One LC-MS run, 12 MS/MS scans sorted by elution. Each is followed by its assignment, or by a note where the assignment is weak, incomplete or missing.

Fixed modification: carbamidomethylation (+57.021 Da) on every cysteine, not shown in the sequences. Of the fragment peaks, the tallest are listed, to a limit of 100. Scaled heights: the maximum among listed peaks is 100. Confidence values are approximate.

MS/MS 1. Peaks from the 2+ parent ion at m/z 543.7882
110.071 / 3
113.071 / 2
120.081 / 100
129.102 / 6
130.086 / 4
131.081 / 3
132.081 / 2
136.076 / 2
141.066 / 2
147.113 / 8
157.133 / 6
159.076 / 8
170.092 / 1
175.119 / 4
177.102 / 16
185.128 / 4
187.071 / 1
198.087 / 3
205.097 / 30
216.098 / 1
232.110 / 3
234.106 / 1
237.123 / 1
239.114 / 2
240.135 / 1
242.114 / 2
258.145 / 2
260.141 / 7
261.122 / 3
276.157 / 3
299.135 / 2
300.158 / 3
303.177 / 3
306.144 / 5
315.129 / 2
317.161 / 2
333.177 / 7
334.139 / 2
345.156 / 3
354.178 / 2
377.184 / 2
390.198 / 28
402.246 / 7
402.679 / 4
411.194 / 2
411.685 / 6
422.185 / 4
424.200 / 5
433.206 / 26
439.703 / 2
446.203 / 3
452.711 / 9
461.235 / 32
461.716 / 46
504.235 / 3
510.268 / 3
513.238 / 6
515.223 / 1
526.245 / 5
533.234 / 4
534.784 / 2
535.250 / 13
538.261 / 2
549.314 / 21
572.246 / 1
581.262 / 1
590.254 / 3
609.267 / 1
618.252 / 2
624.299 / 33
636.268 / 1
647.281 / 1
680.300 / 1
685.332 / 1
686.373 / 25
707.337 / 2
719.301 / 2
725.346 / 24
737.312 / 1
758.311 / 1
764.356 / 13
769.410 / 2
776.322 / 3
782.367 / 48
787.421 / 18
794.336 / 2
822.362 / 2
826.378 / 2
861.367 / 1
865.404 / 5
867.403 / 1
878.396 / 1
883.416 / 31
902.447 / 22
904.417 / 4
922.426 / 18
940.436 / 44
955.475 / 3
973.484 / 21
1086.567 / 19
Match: LADTHFVQR - very strong, 99%
Modifications: none | Monoisotopic mass: 1085.5618 Da | Mass error: +0.1 ppm
Annotated peaks: 120.081 -> Imm-F, 686.373 -> y5, 902.447 -> y7, 549.314 -> y4, 973.484 -> y8, 1086.567 -> p, 787.421 -> y6, 402.246 -> y3, 157.133 -> a2, 185.128 -> b2, 175.119 -> y1, 110.071 -> Imm-H, 955.475 -> y8-H2O, 303.177 -> y2, 300.158 -> b3, 510.268 -> a5, 534.784 -> p-H2O++, 538.261 -> b5, 769.410 -> y6-H2O, 685.332 -> b6

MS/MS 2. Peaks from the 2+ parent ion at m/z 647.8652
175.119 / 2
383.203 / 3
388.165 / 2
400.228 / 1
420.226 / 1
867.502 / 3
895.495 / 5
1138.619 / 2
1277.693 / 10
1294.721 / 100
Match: RLEATGGPIPQR - strong, 90%
Modifications: none | Monoisotopic mass: 1293.7153 Da | Mass error: +0.4 ppm
Annotated peaks: 1294.721 -> p, 895.495 -> b9, 867.502 -> a9, 383.203 -> y3-NH3, 175.119 -> y1, 1138.619 -> y11, 400.228 -> y3

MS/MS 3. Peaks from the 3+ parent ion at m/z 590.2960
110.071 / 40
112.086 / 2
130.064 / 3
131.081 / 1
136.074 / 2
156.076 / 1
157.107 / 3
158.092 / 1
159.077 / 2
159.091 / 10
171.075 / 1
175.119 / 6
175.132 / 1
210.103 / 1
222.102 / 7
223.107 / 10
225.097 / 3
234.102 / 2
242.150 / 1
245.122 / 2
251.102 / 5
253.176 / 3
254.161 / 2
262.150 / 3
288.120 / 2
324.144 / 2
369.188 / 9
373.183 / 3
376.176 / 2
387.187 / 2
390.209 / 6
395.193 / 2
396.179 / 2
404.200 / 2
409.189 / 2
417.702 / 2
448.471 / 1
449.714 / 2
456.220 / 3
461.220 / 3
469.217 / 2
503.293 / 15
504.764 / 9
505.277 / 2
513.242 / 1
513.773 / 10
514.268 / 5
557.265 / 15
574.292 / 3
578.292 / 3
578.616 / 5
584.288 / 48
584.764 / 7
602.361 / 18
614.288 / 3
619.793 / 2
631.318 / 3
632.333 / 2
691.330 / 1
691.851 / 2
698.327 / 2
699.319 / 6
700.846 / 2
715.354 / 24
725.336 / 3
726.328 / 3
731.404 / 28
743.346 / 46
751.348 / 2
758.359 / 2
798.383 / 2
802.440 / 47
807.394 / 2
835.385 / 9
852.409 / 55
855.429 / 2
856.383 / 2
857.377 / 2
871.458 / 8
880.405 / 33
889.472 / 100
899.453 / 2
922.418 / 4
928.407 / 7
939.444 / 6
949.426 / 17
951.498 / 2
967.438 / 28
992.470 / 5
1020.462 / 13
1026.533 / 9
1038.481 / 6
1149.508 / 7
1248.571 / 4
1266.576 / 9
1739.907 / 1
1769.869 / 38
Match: RPDSTWHSAEVIQSR - very strong, 99%
Modifications: none | Monoisotopic mass: 1767.8652 Da | Mass error: +0.5 ppm
Annotated peaks: 889.472 -> y8, 852.409 -> a7, 584.288 -> p-H2O+++, 802.440 -> y7, 743.346 -> b6, 110.071 -> Imm-H, 880.405 -> b7, 967.438 -> b8, 731.404 -> y6, 715.354 -> a6, 602.361 -> y5, 949.426 -> b8-H2O, 503.293 -> y4, 557.265 -> b5, 1020.462 -> b9-H2O, 159.091 -> Imm-W, 513.773 -> y9++, 504.764 -> y9-H2O++, 1266.576 -> b11, 1026.533 -> y9, 369.188 -> b3, 871.458 -> y8-H2O, 1149.508 -> b10-H2O, 175.119 -> y1, 390.209 -> y3, 939.444 -> a8, 1038.481 -> b9, 1248.571 -> b11-H2O, 225.097 -> int. HS, 262.150 -> y2, 456.220 -> b4, 373.183 -> y3-NH3, 157.107 -> y1-H2O, 725.336 -> b6-H2O, 288.120 -> int. SAE, 245.122 -> y2-NH3, 798.383 -> y14-NH3++, 324.144 -> int. WH, 159.077 -> int. SA, 254.161 -> b2, 700.846 -> y12++, 112.086 -> Imm-R-NH3, 758.359 -> y13++, 387.187 -> int. SAEV, 158.092 -> y1-NH3, 131.081 -> int. SA-CO, 242.150 -> int. IQ

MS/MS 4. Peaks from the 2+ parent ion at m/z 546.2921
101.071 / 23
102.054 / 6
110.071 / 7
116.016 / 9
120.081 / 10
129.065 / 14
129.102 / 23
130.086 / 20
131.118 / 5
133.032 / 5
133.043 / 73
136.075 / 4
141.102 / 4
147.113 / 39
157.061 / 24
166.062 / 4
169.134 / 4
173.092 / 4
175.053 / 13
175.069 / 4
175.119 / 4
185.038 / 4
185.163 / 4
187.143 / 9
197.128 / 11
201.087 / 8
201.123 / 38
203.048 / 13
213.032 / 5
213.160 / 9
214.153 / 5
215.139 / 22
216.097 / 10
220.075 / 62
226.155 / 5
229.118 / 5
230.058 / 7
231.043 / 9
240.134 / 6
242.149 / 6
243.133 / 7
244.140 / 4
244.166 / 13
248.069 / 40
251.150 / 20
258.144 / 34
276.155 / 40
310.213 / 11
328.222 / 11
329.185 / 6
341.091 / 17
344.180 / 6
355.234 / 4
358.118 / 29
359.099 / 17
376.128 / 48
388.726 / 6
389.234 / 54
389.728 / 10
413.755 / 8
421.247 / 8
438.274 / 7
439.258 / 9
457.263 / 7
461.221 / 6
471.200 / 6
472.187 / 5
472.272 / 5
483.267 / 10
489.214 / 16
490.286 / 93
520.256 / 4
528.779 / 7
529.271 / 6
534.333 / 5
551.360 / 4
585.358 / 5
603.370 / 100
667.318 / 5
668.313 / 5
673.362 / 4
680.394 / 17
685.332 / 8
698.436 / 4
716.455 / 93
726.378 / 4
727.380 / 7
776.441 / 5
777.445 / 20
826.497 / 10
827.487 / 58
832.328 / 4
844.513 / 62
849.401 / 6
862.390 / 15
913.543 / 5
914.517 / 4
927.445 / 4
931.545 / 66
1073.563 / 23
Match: CSQLLTLEK - very strong, 99%
Modifications: only the fixed ones | Monoisotopic mass: 1090.5692 Da | Mass error: +0.4 ppm
Annotated peaks: 603.370 -> y5, 490.286 -> y4, 716.455 -> y6, 133.043 -> a1, 931.545 -> y8, 844.513 -> y7, 220.075 -> a2, 827.487 -> y7-NH3, 376.128 -> b3, 248.069 -> b2, 276.155 -> y2, 147.113 -> y1, 258.144 -> y2-H2O, 358.118 -> b3-H2O, 101.071 -> Imm-Q, 129.102 -> y1-H2O, 215.139 -> int. LT, 130.086 -> y1-NH3, 359.099 -> b3-NH3, 489.214 -> b4, 328.222 -> int. LLT, 310.213 -> int. LLT-H2O, 197.128 -> int. LT-H2O, 216.097 -> int. SQ, 826.497 -> y7-H2O, 187.143 -> int. LT-CO, 685.332 -> b6-H2O, 413.755 -> y7-H2O++, 230.058 -> b2-H2O, 243.133 -> int. LE, 457.263 -> int. LTLE, 471.200 -> b4-H2O, 102.054 -> Imm-E, 344.180 -> int. TLE, 242.149 -> int. QL, 472.187 -> b4-NH3, 913.543 -> y8-H2O, 214.153 -> int. QL-CO, 472.272 -> y4-H2O, 585.358 -> y5-H2O, 355.234 -> int. QLL, 914.517 -> y8-NH3

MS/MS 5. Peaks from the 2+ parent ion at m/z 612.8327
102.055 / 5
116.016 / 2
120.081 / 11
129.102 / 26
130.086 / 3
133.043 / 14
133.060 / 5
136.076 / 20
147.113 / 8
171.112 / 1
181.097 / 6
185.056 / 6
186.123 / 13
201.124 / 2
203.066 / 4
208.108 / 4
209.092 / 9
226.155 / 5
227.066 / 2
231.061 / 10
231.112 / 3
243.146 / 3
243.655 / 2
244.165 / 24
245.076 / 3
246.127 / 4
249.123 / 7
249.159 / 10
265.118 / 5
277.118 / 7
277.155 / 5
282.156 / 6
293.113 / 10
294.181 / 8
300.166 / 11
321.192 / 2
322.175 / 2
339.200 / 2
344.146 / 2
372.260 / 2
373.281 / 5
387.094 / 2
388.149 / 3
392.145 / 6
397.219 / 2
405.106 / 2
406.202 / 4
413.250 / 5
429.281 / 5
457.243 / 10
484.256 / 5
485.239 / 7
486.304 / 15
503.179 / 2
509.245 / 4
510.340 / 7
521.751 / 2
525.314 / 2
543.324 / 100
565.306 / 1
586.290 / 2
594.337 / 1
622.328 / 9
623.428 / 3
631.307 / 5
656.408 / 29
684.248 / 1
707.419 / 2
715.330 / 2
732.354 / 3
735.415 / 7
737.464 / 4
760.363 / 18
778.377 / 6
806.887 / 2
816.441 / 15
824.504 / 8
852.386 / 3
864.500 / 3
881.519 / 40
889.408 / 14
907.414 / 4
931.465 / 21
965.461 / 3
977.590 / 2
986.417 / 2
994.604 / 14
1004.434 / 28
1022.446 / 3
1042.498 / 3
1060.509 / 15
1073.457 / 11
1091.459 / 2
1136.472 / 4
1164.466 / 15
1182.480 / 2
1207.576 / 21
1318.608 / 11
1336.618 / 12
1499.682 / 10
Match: DDLGSNIHLLK - strong, 90%
Modifications: none | Monoisotopic mass: 1223.6510 Da | Mass error: -0.1 ppm
Annotated peaks: 881.519 -> y8, 129.102 -> y1-H2O, 994.604 -> y9, 231.061 -> b2, 824.504 -> y7, 147.113 -> y1, 510.340 -> y4, 373.281 -> y3, 203.066 -> a2, 737.464 -> y6, 130.086 -> y1-NH3, 852.386 -> b8, 623.428 -> y5, 965.461 -> b9, 864.500 -> y8-NH3, 344.146 -> b3, 715.330 -> b7
Probably co-isolated: QPLYEFEDCLGGGKPK [z=3] - 244.165 -> y2, 339.200 -> b3, 372.260 -> y3, 429.281 -> y4, 486.304 -> y5, 543.324 -> y6, 631.307 -> b5, 656.408 -> y7, 778.377 -> b6, 816.441 -> y8, 907.414 -> b7, 931.465 -> y9, 1022.446 -> b8, 1060.509 -> y10, 1182.480 -> b9, 1207.576 -> y11, 1336.618 -> y12, 1499.682 -> y13

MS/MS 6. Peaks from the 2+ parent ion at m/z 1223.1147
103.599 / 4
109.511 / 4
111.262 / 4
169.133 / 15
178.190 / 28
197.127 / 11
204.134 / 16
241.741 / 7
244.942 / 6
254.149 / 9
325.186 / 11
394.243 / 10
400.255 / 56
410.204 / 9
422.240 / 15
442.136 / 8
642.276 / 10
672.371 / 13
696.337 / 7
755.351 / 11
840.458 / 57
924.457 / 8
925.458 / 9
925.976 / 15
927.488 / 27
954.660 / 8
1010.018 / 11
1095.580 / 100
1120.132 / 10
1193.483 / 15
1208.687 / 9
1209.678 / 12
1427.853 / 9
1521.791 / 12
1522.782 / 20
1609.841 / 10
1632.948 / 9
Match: SSPVGPAPGSSPSELPASPAGGSAPVGK - strong, 90%
Modifications: none | Monoisotopic mass: 2444.2183 Da | Mass error: -1.4 ppm
Annotated peaks: 1095.580 -> y13, 840.458 -> y10, 400.255 -> y4, 927.488 -> y11, 1522.782 -> y17 M+1, 204.134 -> y2, 422.240 -> int. PVGPA, 169.133 -> int. PV-CO, 672.371 -> y8, 1521.791 -> y17, 325.186 -> int. VGPA, 197.127 -> int. PV, 254.149 -> int. PVG, 410.204 -> b5-H2O

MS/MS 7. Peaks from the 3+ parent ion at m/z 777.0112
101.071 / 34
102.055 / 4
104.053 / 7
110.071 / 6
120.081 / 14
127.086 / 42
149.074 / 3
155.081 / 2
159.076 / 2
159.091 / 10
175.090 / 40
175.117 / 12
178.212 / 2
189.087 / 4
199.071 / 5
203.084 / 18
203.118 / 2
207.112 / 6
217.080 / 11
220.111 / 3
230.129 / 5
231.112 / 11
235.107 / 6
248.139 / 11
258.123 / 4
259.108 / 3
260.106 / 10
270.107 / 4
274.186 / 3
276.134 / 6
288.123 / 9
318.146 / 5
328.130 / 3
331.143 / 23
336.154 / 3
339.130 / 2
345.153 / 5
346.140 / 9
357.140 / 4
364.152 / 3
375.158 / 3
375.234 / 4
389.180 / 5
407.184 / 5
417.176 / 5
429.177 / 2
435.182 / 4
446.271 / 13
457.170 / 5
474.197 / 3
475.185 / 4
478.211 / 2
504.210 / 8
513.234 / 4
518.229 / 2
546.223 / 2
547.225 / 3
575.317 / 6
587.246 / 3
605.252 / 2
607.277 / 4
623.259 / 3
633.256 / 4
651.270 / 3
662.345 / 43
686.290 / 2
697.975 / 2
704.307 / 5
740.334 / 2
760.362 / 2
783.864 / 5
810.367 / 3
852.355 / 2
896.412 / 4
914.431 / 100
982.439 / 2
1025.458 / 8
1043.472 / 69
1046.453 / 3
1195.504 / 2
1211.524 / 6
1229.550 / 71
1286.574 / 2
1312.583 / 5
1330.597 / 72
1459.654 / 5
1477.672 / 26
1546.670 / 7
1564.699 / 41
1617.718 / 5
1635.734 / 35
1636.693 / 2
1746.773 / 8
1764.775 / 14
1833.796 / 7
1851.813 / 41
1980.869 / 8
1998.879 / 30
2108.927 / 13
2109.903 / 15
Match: AMQFSEASFTWEHDSEATVR - very strong, 99%
Modifications: none | Monoisotopic mass: 2328.0117 Da | Mass error: +0.0 ppm
Annotated peaks: 914.431 -> y8, 1330.597 -> y11, 1229.550 -> y10, 1043.472 -> y9, 662.345 -> y6, 1564.699 -> y13, 1851.813 -> y16, 175.090 -> a2, 1635.734 -> y14, 101.071 -> Imm-Q, 1998.879 -> y17, 1477.672 -> y12, 331.143 -> b3, 203.084 -> b2, 2109.903 -> y18-NH3, 1764.775 -> y15, 120.081 -> Imm-F, 446.271 -> y4, 2108.927 -> y18-H2O, 175.117 -> y1, 248.139 -> int. QF-CO, 217.080 -> int. SE, 159.091 -> Imm-W, 260.106 -> int. MQ, 346.140 -> int. FSE-H2O, 1746.773 -> y15-H2O, 1025.458 -> y9-H2O, 1980.869 -> y17-H2O, 1833.796 -> y16-H2O, 104.053 -> Imm-M, 276.134 -> int. QF, 207.112 -> int. FS-CO, 235.107 -> int. FS, 110.071 -> Imm-H, 575.317 -> y5, 199.071 -> int. SE-H2O, 1617.718 -> y14-H2O, 417.176 -> int. TWE, 1312.583 -> y11-H2O, 1459.654 -> y12-H2O, 318.146 -> int. SFT-H2O, 375.234 -> y3, 189.087 -> int. SE-CO, 513.234 -> y9-H2O++, 896.412 -> y8-H2O, 102.055 -> Imm-E, 364.152 -> int. FSE, 336.154 -> int. SFT, 274.186 -> y2, 159.076 -> int. AS, 478.211 -> b4, 852.355 -> b8

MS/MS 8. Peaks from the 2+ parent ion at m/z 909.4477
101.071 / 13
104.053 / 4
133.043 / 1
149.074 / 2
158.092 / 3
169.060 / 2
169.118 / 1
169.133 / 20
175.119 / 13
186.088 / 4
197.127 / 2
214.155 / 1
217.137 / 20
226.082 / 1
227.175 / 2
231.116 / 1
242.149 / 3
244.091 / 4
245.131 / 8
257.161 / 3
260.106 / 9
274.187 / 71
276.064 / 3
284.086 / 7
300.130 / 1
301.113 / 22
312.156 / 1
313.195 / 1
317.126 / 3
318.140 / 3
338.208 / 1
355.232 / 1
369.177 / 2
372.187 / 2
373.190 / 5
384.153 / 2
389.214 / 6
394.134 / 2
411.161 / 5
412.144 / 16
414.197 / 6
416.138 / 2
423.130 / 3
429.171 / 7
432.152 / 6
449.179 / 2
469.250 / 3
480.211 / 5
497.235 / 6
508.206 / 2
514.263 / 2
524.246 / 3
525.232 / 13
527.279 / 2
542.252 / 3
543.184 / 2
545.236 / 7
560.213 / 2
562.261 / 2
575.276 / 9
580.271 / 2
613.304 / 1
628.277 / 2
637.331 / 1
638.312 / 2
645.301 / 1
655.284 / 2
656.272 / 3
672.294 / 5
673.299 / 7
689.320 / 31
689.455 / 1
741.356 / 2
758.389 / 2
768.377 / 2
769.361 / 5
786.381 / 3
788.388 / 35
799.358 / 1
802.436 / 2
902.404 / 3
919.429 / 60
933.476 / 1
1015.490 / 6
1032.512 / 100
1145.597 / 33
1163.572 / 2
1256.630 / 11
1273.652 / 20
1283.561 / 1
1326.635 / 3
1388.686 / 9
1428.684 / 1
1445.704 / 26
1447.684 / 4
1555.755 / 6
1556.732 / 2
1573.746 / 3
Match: LMQGDQILMVNGEDVR - very strong, 99%
Modifications: none | Monoisotopic mass: 1816.8812 Da | Mass error: -0.2 ppm
Annotated peaks: 1032.512 -> y9, 274.187 -> y2, 919.429 -> y8, 788.388 -> y7, 1145.597 -> y10, 689.320 -> y6, 1445.704 -> y13, 301.113 -> int. QGD, 1273.652 -> y11, 217.137 -> a2, 101.071 -> Imm-Q, 175.119 -> y1, 1256.630 -> y11-NH3, 1388.686 -> y12, 575.276 -> y5, 260.106 -> int. MQ, 245.131 -> b2, 673.299 -> b6, 429.171 -> int. QGDQ, 545.236 -> b5, 414.197 -> int. GDQI, 432.152 -> int. MQGD, 1555.755 -> y14-H2O, 389.214 -> y3, 1015.490 -> y9-NH3, 373.190 -> b3, 672.294 -> y6-NH3, 769.361 -> b7-NH3, 104.053 -> Imm-M, 244.091 -> int. DQ, 186.088 -> int. QG, 786.381 -> b7, 902.404 -> y8-NH3, 257.161 -> y2-NH3, 656.272 -> b6-NH3, 158.092 -> y1-NH3, 317.126 -> int. MQG, 242.149 -> int. QI, 1556.732 -> y14-NH3, 416.138 -> int. NGED, 655.284 -> b6-H2O, 372.187 -> y3-NH3, 227.175 -> int. IL, 758.389 -> a7, 355.232 -> int. QIL, 1428.684 -> y13-NH3, 637.331 -> y11++, 214.155 -> int. QI-CO, 645.301 -> a6, 231.116 -> int. MV

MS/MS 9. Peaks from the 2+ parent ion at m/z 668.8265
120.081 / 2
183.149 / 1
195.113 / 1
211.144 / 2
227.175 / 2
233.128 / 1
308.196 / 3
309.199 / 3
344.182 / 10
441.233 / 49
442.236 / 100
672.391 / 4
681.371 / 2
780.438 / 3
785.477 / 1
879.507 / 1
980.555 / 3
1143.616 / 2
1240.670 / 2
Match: FDCELPDISLK - weak, 60%; or something else - weak, 40%
Annotated peaks: 672.391 -> y6, 120.081 -> Imm-F, 785.477 -> y7

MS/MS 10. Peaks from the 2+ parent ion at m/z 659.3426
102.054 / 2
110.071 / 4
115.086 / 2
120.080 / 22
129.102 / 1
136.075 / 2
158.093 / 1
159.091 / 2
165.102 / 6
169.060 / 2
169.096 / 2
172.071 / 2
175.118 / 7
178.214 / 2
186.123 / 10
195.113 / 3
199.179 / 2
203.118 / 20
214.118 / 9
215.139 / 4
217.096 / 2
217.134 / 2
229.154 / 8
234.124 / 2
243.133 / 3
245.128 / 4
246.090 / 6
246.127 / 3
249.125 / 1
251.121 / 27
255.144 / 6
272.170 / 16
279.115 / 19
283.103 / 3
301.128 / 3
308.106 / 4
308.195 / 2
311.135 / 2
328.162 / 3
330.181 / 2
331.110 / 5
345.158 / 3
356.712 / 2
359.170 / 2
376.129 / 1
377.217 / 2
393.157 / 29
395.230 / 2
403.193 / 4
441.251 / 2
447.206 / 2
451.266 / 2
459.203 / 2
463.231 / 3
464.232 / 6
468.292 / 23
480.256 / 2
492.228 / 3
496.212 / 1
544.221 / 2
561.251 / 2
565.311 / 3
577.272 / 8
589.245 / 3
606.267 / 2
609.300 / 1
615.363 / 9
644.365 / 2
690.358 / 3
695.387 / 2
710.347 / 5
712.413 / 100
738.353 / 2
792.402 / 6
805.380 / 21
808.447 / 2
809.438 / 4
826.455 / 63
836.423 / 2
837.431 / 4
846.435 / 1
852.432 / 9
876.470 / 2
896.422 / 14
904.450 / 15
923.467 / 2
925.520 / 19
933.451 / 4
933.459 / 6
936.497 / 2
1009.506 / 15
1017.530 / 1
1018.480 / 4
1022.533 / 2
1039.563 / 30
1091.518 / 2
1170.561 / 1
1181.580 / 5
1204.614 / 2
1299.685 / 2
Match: FMNVNPFPVPR - very strong, 99%
Modifications: none | Monoisotopic mass: 1316.6700 Da | Mass error: +0.5 ppm
Annotated peaks: 712.413 -> y6, 826.455 -> y7, 1039.563 -> y9, 393.157 -> b3, 251.121 -> a2, 468.292 -> y4, 120.080 -> Imm-F, 279.115 -> b2, 925.520 -> y8, 272.170 -> y2, 186.123 -> int. NV-CO, 214.118 -> int. NV, 615.363 -> y5, 175.118 -> y1, 255.144 -> y2-NH3, 246.090 -> int. MN, 464.232 -> a4, 809.438 -> y7-NH3, 245.128 -> int. PF, 589.245 -> b5-NH3, 492.228 -> b4, 345.158 -> int. MNV, 328.162 -> int. NVN, 1022.533 -> y9-NH3, 441.251 -> int. PFPV, 695.387 -> y6-NH3, 217.134 -> int. PF-CO, 451.266 -> y4-NH3, 359.170 -> int. NPF, 606.267 -> b5, 356.712 -> y6++, 459.203 -> int. MNVN, 376.129 -> b3-NH3, 158.093 -> y1-NH3

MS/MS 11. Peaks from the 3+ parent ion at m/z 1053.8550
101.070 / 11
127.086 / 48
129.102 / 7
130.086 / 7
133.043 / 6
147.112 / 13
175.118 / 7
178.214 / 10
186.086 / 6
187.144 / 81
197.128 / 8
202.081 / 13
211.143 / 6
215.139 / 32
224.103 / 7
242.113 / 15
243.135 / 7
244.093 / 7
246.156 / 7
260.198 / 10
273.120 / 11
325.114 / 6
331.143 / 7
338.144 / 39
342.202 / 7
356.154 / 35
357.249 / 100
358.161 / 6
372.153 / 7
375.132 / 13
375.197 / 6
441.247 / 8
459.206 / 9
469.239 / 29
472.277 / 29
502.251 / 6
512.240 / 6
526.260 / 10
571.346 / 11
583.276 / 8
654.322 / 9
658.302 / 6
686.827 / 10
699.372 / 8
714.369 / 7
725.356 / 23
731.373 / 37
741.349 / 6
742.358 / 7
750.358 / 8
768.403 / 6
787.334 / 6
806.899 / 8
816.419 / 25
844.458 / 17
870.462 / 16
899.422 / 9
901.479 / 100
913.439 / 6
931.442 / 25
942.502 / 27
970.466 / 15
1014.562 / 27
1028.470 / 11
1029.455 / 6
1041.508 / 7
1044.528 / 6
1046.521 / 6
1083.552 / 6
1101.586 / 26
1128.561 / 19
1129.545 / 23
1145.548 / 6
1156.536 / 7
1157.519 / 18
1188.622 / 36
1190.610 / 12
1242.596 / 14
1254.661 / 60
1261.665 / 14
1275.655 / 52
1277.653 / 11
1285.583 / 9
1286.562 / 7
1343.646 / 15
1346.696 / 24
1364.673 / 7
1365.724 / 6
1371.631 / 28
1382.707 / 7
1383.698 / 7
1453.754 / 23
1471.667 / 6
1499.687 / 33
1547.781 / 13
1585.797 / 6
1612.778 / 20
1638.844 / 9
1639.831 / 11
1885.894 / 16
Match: TLEDAALREENEQLSNASSSIGLCVDPLK - very strong, 99%
Modifications: only the fixed ones | Monoisotopic mass: 3158.5401 Da | Mass error: +1.0 ppm
Annotated peaks: 901.479 -> y8, 357.249 -> y3, 187.144 -> a2, 1275.655 -> y12, 731.373 -> y6, 1188.622 -> y11, 1499.687 -> b13, 215.139 -> b2, 472.277 -> y4, 1371.631 -> b12, 1014.562 -> y9, 1101.586 -> y10, 1346.696 -> y13, 1612.778 -> b14, 1128.561 -> b10, 844.458 -> y7, 870.462 -> b8, 1343.646 -> a12, 1242.596 -> b11, 202.081 -> int. SN, 1547.781 -> y15, 147.112 -> y1, 375.132 -> int. CVD, 571.346 -> y5, 101.070 -> Imm-Q, 273.120 -> int. SNA, 260.198 -> y2, 459.206 -> b4, 583.276 -> b6-H2O, 750.358 -> b13++, 806.899 -> b14++, 197.128 -> b2-H2O, 129.102 -> y1-H2O, 331.143 -> int. GLC, 130.086 -> y1-NH3, 372.153 -> int. NEQ, 714.369 -> b7, 243.135 -> int. LE, 244.093 -> int. EN, 133.043 -> Imm-C(cam), 512.240 -> b5-H2O, 1145.548 -> y21++, 211.143 -> int. PL, 358.161 -> int. LED, 186.086 -> int. NA, 741.349 -> b13-H2O++

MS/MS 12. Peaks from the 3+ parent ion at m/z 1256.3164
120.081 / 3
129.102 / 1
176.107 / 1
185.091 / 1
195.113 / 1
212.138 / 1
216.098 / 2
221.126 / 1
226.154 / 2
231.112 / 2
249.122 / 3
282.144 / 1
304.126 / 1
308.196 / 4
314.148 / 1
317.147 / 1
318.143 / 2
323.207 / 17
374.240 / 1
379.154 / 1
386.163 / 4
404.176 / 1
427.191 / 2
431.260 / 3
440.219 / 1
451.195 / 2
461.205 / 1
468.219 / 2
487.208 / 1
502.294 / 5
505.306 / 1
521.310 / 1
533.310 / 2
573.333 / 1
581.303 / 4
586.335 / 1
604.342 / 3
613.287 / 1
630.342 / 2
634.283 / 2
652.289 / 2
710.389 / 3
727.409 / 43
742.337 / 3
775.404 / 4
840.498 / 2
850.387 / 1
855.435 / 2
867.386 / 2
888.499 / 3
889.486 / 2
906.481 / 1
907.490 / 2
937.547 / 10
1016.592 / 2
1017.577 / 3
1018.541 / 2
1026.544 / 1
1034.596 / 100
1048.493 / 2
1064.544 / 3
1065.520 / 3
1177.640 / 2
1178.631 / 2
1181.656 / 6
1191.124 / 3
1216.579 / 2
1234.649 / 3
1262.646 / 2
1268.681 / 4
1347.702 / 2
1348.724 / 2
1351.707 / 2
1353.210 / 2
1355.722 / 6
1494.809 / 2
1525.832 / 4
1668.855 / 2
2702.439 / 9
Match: FTSSQTQSPTPPKPPSPSFELGLSSFPPLPGAAGNLK - strong, 90%
Modifications: none | Monoisotopic mass: 3765.9254 Da | Mass error: +0.5 ppm
Annotated peaks: 1034.596 -> y11, 727.409 -> y8, 323.207 -> int. PPK, 937.547 -> y10, 2702.439 -> y27, 1181.656 -> y12, 1355.722 -> y14, 502.294 -> y5, 308.196 -> int. PPL, 1268.681 -> y13, 1525.832 -> y16, 710.389 -> y8-NH3, 431.260 -> y4, 1017.577 -> y11-NH3, 249.122 -> b2, 604.342 -> int. PPKPPS, 120.081 -> Imm-F, 226.154 -> int. PK, 468.219 -> int. PGAAGN, 318.143 -> b3-H2O, 634.283 -> b6-H2O, 1668.855 -> b16, 840.498 -> y9, 652.289 -> b6, 1351.707 -> y27++, 533.310 -> int. PPLPGA, 867.386 -> b8, 231.112 -> b2-H2O, 216.098 -> int. SQ, 129.102 -> y1-H2O, 404.176 -> int. TSSQ, 282.144 -> int. PPS, 573.333 -> y6, 317.147 -> int. SQT, 374.240 -> y3, 195.113 -> int. PP, 221.126 -> a2, 185.091 -> int. SP

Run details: Peptides were produced with trypsin as the protease. Note that the instrument was Orbitrap Fusion Lumos.